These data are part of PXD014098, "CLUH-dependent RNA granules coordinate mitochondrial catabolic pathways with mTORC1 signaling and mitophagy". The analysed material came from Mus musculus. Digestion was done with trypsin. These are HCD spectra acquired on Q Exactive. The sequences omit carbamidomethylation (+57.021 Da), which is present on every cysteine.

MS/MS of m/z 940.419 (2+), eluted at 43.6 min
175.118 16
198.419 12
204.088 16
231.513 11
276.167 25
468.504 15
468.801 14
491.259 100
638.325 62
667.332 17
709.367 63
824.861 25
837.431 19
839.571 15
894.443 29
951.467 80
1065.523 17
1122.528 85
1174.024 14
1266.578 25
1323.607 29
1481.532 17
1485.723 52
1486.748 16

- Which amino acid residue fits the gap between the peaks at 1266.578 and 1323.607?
  The residue mass of glycine (G) is 57.021, which matches the gap of 57.029.

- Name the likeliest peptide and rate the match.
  {"DVGGNNGGSGNGGGAAFSQTR": "almost certain"}

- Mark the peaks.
  175.118 y1, 276.167 y2, 491.259 y4, 638.325 y5, 709.367 y6, 824.861 y19-NH3^2, 837.431 y8, 894.443 y9, 951.467 y10, 1065.523 y11, 1122.528 y12, 1266.578 y14, 1323.607 y15

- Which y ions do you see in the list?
  y1, y2, y4, y5, y6, y8, y9, y10, y11, y12, y14 and y15.